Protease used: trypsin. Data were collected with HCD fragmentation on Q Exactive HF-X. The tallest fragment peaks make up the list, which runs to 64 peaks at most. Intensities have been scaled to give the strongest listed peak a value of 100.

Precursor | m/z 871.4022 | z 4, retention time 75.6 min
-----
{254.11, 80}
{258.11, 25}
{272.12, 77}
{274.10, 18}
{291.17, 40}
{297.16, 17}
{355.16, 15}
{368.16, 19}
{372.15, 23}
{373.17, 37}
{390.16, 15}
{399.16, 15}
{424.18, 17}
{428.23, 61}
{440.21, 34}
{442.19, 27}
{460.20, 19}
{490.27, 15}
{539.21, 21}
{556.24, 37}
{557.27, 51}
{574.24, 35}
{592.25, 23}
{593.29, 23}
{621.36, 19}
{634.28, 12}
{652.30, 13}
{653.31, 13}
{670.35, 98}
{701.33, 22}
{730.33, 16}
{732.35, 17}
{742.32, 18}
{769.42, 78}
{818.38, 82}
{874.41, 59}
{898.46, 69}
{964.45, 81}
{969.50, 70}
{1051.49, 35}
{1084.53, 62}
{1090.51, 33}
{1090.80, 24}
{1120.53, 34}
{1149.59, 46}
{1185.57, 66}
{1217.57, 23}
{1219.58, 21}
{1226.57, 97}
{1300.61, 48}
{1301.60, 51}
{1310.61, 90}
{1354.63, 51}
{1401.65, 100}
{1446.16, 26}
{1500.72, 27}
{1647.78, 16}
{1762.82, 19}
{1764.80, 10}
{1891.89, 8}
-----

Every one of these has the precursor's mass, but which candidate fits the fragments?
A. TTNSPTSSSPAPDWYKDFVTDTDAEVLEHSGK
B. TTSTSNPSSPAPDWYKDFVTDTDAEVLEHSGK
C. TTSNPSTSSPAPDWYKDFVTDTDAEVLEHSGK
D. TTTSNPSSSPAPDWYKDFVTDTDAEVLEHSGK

Final answer: B, TTSTSNPSSPAPDWYKDFVTDTDAEVLEHSGK.

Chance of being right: 99%
Peak identities: 272.12: b3-18, 291.17: y3, 373.17: b4-18, 390.16: internal-STSN, 399.16: internal-PDW, 428.23: y4, 440.21: internal-PSSPA, 460.20: b5-18, 490.27: internal-KDFV, 557.27: y5, 574.24: b6-18, 592.25: b6, 593.29: y11^2, 670.35: y6, 701.33: y13^2, 769.42: y7, 898.46: y8, 964.45: y26^3, 969.50: y9, 1084.53: y10, 1120.53: y19^2, 1185.57: y11, 1217.57: y21-18^2, 1226.57: y21^2, 1300.61: y12, 1301.60: y23-18^2, 1310.61: y23^2, 1401.65: y13, 1446.16: y26^2, 1500.72: y14, 1647.78: y15, 1762.82: y16